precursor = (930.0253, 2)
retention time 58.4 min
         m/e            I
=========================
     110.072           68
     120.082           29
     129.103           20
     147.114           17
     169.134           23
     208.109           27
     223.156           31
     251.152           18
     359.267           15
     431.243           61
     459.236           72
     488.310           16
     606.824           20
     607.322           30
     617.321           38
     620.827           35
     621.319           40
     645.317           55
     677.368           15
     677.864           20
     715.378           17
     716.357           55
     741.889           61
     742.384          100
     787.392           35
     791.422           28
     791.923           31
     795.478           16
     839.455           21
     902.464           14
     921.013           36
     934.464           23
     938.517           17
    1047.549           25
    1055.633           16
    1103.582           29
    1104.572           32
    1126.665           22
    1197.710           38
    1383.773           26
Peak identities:
110.072	imm. H
120.082	imm. F
129.103	y1-H2O+
147.114	y1+
208.109	b2-H2O+
223.156	internal LH-CO
251.152	internal LH
359.267	y3+
459.236	b4-NH3+
488.310	y4+
620.827	b11-H2O++
621.319	b11-NH3++
645.317	b5-NH3+
677.368	b12-H2O++
677.864	b12-NH3++
715.378	b6-H2O+
716.357	b6-NH3+
741.889	b13-H2O++
742.384	b13-NH3++
787.392	b7-NH3+
791.422	b14-H2O++
791.923	b14-NH3++
795.478	y7+
921.013	p-H2O++
934.464	b8-NH3+
1047.549	b9-NH3+
1055.633	y9+
1103.582	b10-H2O+
1104.572	b10-NH3+
1126.665	y10+
1197.710	y11+
1383.773	y12+
Assignment: QPLHWAAFLGHLEVLK (prob. 99%)
Formula: C90H135N23O20 | Calculated mass: 1858.0254 Da | Explained intensity: 83% | Bond coverage: 8 of 15 | Taxon: Homo sapiens | Neutral mass: 1858.036 Da | Order not shown by the fragments: Q1-H4, F8-L9, G10-L12, V14-L15

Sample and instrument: The sample originates from Homo sapiens. The protease here was trypsin. The technique used to fragment the peptides was HCD.